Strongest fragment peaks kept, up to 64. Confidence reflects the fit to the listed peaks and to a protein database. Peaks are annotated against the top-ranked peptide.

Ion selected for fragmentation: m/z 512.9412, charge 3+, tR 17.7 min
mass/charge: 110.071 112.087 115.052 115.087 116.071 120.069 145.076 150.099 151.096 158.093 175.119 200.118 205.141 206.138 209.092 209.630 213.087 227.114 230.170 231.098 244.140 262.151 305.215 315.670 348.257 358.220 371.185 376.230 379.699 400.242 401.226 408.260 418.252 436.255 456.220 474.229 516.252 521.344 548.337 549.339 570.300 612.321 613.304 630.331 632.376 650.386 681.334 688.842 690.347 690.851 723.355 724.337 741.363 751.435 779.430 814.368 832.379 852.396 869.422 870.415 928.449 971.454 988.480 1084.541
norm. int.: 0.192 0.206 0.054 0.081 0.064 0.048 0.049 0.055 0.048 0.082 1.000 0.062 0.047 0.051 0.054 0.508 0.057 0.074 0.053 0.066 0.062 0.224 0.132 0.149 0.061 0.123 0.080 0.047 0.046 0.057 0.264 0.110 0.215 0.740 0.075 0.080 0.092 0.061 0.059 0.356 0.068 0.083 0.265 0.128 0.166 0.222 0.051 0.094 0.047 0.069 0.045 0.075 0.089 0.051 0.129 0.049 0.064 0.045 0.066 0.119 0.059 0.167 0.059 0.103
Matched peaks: 175.119 is y_1 +R | 418.252 is y_3 +SR | 209.630 is y_3(2+) | 630.331 is y_5 +PD | 315.670 is y_5(2+) | 379.699 is y_6(2+) +Q | 988.480 is y_8 +TE | 436.255 is b_1 +[TMTpro]-M | 549.339 is b_2 +I | 650.386 is b_3 +T | 779.430 is b_4 +E | 158.093 is y_1-NH3 | 400.242 is y_3-H2O | 401.226 is y_3-NH3 | 516.252 is y_4-NH3 | 612.321 is y_5-H2O | 613.304 is y_5-NH3 | 741.363 is y_6-NH3 | 371.185 is y_6-NH3(2+) | 869.422 is y_7-H2O | 971.454 is y_8-NH3 | 1084.541 is y_9-NH3 | 632.376 is b_3-H2O | 408.260 is a_1 | 521.344 is a_2 | 751.435 is a_4 | 213.087 is int PD | 231.098 is int TE | 244.140 is int SR | 456.220 is int PDSR | 112.087 is Imm-R-NH3 | 305.215 is cleaved tag
Rank 1: [TMTpro]-MITEQPDSRR
Match confidence: secure, 99%
Theoretical neutral mass: 1535.8051 Da
Precursor mass error: -2.1 ppm
Intensity explained: 72%
Backbone bonds with an ion: 7 of 9
Neutral mass: 1535.802 Da

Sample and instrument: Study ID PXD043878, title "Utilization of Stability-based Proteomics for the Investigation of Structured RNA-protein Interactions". Species sampled: Homo sapiens. Recorded for this sample: strain: LNCaP; material: nuclear lysate. Proteolytic enzyme: trypsin. Precursors were fragmented using HCD; instrument: Orbitrap Exploris 480.